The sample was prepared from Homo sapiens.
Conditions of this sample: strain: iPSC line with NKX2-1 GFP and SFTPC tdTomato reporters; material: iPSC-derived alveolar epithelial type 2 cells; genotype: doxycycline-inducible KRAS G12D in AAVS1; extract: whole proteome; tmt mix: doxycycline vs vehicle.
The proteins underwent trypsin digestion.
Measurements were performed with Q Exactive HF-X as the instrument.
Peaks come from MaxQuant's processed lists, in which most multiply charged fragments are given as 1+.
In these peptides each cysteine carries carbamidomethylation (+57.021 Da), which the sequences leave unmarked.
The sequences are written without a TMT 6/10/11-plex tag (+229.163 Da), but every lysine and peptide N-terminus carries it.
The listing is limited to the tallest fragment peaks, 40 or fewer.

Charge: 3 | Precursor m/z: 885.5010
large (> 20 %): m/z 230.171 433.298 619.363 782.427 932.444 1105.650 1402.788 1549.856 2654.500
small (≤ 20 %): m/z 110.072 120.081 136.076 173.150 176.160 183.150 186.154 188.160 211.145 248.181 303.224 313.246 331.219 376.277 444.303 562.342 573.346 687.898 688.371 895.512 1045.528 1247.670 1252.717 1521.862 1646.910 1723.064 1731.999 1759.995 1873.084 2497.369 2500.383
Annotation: [(376.277, "y1"), (433.298, "y2"), (562.342, "y3"), (619.363, "y4"), (782.427, "y5"), (895.512, "y6"), (1105.650, "y8"), (1252.717, "y9"), (1723.064, "y11"), (331.219, "b1"), (444.303, "b2"), (573.346, "b3"), (688.371, "b4"), (932.444, "b6"), (1045.528, "b7"), (1402.788, "b8"), (1549.856, "b9"), (1646.910, "b10"), (1759.995, "b11"), (1873.084, "b12"), (303.224, "a1"), (1521.862, "a9"), (1731.999, "a11"), (2654.500, "parent"), (183.150, "int(PL-CO)"), (211.145, "int(PL)"), (120.081, "Imm-F"), (136.076, "Imm-Y"), (230.171, "intact tag")]
Candidates, best first:
- TIEDEDLKFPLIYGEGK - 99%
Mass error: -0.4 ppm
Protein: Protein phosphatase 1H (PPM1H, Q9ULR3)
Observed mass: 2653.481 Da
Order taken from the database: E5-D6